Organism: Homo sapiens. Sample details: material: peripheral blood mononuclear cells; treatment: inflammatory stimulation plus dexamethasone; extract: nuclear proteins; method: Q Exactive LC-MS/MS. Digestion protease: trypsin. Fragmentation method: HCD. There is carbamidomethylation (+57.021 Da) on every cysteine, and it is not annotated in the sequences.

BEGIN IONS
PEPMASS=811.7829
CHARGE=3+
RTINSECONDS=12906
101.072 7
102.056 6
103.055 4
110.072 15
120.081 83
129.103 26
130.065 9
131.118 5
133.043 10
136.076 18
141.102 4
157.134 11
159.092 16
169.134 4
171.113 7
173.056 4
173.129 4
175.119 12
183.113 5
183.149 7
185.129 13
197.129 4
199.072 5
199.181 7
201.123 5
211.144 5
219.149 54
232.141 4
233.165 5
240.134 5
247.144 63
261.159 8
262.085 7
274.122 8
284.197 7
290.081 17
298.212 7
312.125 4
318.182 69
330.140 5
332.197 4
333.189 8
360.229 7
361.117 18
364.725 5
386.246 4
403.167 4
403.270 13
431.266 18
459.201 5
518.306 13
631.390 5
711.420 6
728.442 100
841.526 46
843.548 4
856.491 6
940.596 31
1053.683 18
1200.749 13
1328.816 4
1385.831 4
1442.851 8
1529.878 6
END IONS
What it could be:
1. FVALICEASGGGAFLVLPLGKTGR (99%)
Formula: C111H181N29O30S
Precursor error: +0.8 ppm
Bonds covered: 17 of 23
Protein match: Coronin-1A (CORO1A, P31146)
Position in protein: 46-69
Protein's organism: Homo sapiens
Marked peaks:
  175.119 y1
  232.141 y2
  333.189 y3
  518.306 y5
  631.390 y6
  728.442 y7
  364.725 y7^2
  841.526 y8
  940.596 y9
  1053.683 y10
  1200.749 y11
  1328.816 y13
  1385.831 y14
  1442.851 y15
  1529.878 y16
  247.144 b2
  318.182 b3
  431.266 b4
  711.420 y7-NH3
  219.149 a2
  403.270 a4
  157.134 AL-CO internal
  171.113 VA internal
  183.149 LP-CO internal
  185.129 AL internal
  211.144 LP internal
  233.165 FL-CO internal
  261.159 FL internal
  262.085 CE-CO internal
  274.122 IC internal
  284.197 VAL internal
  290.081 CE internal
  298.212 ALI internal
  332.197 AFL internal
  360.229 FLV internal
  361.117 CEA internal
  403.167 ICE internal
  102.056 immonium E
  120.081 immonium F
  133.043 immonium C(cam)